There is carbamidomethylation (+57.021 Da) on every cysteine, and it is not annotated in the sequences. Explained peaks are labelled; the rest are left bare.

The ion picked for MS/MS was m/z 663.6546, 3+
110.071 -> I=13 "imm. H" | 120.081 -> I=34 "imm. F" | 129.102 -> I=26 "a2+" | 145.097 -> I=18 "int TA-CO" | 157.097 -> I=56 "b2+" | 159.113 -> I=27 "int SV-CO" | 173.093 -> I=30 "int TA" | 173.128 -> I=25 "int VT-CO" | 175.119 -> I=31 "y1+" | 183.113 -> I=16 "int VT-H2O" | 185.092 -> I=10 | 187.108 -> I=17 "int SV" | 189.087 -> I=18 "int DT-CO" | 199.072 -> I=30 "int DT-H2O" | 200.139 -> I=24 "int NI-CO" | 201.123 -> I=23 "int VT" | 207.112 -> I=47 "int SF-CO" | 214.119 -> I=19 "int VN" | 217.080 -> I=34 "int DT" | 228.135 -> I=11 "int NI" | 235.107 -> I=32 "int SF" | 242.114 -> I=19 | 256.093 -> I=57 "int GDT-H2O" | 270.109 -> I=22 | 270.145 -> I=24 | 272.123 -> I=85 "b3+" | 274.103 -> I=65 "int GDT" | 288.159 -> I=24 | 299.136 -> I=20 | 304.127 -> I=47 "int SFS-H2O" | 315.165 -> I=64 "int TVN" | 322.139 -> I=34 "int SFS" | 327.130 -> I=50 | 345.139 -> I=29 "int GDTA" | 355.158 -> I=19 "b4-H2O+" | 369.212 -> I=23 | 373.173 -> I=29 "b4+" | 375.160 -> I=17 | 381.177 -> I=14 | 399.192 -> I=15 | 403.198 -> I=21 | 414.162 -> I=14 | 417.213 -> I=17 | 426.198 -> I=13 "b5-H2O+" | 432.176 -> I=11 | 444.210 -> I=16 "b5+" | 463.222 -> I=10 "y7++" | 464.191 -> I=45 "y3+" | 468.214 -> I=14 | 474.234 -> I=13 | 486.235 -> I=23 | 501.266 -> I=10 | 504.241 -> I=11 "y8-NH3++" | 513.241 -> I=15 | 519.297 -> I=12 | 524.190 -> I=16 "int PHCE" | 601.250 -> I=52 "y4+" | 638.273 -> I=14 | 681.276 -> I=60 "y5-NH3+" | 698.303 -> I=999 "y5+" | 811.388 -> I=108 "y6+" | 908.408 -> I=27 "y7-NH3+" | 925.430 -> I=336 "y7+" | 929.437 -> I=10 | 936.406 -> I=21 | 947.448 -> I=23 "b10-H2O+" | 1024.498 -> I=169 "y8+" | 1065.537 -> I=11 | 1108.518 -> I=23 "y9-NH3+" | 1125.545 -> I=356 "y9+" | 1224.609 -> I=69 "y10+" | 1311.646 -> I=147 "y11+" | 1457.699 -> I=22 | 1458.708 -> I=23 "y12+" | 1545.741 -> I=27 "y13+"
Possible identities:
#1 VGDTASFSVTVNIPHCER (confidence 99%)
Calculated mass: 1987.9422 Da
Error: -0.1 ppm
Explained intensity: 88%
Bonds covered: 15 of 17
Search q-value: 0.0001
Neutral mass: 1987.942 Da

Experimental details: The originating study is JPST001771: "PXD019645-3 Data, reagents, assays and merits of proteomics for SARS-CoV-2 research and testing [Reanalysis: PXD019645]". Experimental condition: material: cells. Protease: trypsin. The data come from Orbitrap Fusion Lumos.